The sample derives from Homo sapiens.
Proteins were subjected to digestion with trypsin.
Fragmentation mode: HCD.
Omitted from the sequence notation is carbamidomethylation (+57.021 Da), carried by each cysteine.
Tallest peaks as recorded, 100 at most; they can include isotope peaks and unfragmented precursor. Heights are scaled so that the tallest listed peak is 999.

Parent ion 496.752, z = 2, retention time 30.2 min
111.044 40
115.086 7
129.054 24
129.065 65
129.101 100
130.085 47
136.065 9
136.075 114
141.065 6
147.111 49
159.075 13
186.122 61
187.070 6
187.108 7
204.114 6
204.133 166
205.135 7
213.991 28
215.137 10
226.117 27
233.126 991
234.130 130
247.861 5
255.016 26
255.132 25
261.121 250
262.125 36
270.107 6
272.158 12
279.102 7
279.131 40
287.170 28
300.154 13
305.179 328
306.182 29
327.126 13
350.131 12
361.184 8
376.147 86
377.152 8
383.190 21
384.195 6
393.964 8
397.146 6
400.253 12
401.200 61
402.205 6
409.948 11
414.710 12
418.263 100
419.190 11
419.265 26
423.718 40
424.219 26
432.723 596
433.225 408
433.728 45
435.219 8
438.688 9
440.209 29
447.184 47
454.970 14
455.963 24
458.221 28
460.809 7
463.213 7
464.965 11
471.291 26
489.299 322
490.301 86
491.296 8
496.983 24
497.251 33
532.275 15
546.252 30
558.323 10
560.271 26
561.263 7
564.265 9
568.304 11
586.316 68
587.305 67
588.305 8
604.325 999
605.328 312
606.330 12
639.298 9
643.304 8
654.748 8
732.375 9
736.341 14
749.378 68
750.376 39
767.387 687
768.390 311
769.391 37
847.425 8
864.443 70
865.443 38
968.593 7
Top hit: GAPYN(deam)ALTGK (99%)
Formula: C44H69N11O15 | Calculated monoisotopic mass: 991.4975 Da | Intensity explained: 92% | Backbone bonds with an ion: 8 of 9 | Protein match: Neudesin (NENF, Q9UMX5) | Location: 85-94 | Measured neutral mass: 991.489 Da | Residues the ladder does not order: G1-A2
Labelled peaks:
y6+	604.325
int. PY-CO	233.126
y7+	767.387
y8++	432.723
y8++ M+1	433.225
y3+	305.179
y5+	489.299
y6+ M+1	605.328
y7+ M+1	768.390
int. PY	261.121
y2+	204.133
int. PY-CO M+1	234.130
Y immonium	136.075
y1-H2O+	129.101
y4+	418.263
y5+ M+1	490.301
int. PYN(deam)	376.147
y8+	864.443
y7-H2O+	749.378
y6-H2O+	586.316
y6-NH3+	587.305
b2+	129.065
int. N(deam)ALT	401.200
y2-H2O+	186.122
y1+	147.111
int. APYN(deam)	447.184
y1-NH3+	130.085
y8++ M+2	433.728
y8-H2O++	423.718
y7-H2O+ M+1	750.376
y8+ M+1	865.443
y7+ M+2	769.391
int. PY M+1	262.125
y3+ M+1	306.182
y3-H2O+	287.170
b3+	226.117
y8-H2O++ M+1	424.219
int. PYN(deam)AL	560.271
y4+ M+1	419.265
y5-H2O+	471.291
int. TG	159.075
int. N(deam)AL	300.154
int. YN(deam)A	350.131
y4-H2O+	400.253
y6+ M+2	606.330
int. LTG	272.158
int. LT	215.137
y6-NH3+ M+1	588.305
int. PYN(deam) M+1	377.152
y2+ M+1	205.135
int. YN(deam)AL	463.213
y2-NH3+	187.108
int. N(deam)ALT M+1	402.205
int. TG-H2O	141.065
int. N(deam)A	187.070